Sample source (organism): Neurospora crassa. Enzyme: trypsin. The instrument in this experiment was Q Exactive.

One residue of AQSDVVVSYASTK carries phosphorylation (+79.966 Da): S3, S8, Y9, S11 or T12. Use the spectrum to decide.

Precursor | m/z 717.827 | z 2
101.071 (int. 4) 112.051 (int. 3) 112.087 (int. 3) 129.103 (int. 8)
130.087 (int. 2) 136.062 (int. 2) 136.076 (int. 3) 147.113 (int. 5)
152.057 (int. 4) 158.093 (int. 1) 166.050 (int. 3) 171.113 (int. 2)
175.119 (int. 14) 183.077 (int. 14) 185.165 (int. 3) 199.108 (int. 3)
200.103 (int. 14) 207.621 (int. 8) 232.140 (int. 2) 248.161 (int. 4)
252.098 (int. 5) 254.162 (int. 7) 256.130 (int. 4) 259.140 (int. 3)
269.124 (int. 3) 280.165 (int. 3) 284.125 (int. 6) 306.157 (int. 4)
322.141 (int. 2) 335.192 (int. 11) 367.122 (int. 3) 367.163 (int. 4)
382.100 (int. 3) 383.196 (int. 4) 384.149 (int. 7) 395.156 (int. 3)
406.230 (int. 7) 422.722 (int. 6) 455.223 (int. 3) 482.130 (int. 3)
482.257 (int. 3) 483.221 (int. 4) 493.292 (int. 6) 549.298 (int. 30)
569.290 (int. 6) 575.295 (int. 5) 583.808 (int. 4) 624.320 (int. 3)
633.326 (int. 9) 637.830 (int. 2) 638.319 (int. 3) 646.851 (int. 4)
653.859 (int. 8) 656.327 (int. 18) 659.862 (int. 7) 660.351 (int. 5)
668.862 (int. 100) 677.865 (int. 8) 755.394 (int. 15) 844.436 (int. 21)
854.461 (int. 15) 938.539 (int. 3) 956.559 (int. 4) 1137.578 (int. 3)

There is a fit between y6 at 656.327, y7 at 755.394 and y8 at 854.461 and S3, and none between y6 at 656.327, y7 at 755.394 and y8 at 854.461 and S8. The assignment to S3 agrees with y6 at 656.327, y7 at 755.394 and y8 at 854.461, while the assignment to Y9 does not. There is a fit between y6 at 656.327, y7 at 755.394 and y8 at 854.461 and S3, and none between y6 at 656.327, y7 at 755.394 and y8 at 854.461 and S11. Site: S3. Peptide: AQS(+79.97)DVVVSYASTK.

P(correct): 99%
Assigned peaks: [(147.11, "y1"), (248.16, "y2"), (335.19, "y3"), (406.23, "y4"), (569.29, "y5"), (656.33, "y6"), (755.39, "y7"), (854.46, "y8"), (200.10, "b2"), (482.13, "b4"), (129.10, "y1-H2O"), (130.09, "y1-NH3"), (638.32, "y6-H2O"), (1137.58, "y11-H3PO4"), (633.33, "y12-H3PO4++"), (183.08, "b2-NH3"), (269.12, "b3-H3PO4"), (384.15, "b4-H3PO4"), (483.22, "b5-H3PO4"), (322.14, "int(SYA)"), (382.10, "int(S(+79.97)DV)"), (101.07, "imm. Q"), (136.08, "imm. Y")]